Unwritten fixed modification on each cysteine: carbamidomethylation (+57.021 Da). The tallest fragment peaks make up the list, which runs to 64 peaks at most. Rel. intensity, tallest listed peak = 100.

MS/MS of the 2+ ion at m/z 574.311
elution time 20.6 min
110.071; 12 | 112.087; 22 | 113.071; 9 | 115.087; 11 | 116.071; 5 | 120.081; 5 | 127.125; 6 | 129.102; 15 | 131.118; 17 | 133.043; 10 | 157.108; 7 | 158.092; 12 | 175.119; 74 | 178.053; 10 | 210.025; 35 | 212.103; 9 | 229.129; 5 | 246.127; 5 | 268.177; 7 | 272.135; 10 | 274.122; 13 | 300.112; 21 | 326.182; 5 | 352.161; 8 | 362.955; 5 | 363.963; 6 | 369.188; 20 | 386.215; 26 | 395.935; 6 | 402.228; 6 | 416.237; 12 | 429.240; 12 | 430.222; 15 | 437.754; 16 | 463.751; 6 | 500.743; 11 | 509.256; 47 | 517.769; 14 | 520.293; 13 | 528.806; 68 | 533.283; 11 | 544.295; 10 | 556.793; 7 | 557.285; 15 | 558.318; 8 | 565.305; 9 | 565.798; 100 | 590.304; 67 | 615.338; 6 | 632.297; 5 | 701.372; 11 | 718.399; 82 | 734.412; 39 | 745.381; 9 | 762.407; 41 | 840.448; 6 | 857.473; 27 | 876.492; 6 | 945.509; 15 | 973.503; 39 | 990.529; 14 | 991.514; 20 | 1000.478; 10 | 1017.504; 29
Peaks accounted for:
175.119	y1+
386.215	y3+
533.283	y4+
590.304	y5+
718.399	y6+
437.754	y7++
517.769	y8++
274.122	b2+
430.222	b3+
558.318	b4+
615.338	b5+
762.407	b6+
973.503	b8+
157.108	y1-H2O+
158.092	y1-NH3+
272.135	y2-NH3+
369.188	y3-NH3+
701.372	y6-NH3+
857.473	y7-NH3+
429.240	y7-NH3++
1017.504	y8-NH3+
509.256	y8-NH3++
745.381	b6-NH3+
246.127	a2+
402.228	a3+
734.412	a6+
945.509	a8+
565.305	p-H2O++
565.798	p-NH3++
212.103	internal-PN
112.087	immonium R-NH3
120.081	immonium F
133.043	immonium C(cam)
Match: ICRKGFPNR (prob. 99%)
Formula: C49H82N18O12S | Calculated monoisotopic mass: 1146.6080 Da | Intensity explained: 68% | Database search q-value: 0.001 | Measured neutral mass: 1146.607 Da

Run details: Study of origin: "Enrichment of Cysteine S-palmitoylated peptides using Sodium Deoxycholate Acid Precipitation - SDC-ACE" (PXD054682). Organisms in this study: Acyrthosiphon pisum and Mus musculus. Recorded for this sample: material: tissue membrane protein fraction (pooled TMT mix of six tissues); tmt channels: kidney, heart, brain, liver, brown adipose tissue, white adipose tissue (2 replicates each), tissue mixture; extract: SDC-ACE enriched de-palmitoylated peptides; method: TMTpro labelling, high pH RP fractionation, Orbitrap Exploris 480, HCD; fraction: high pH fraction 02. The proteins underwent trypsin digestion. Note that fragmentation was by HCD.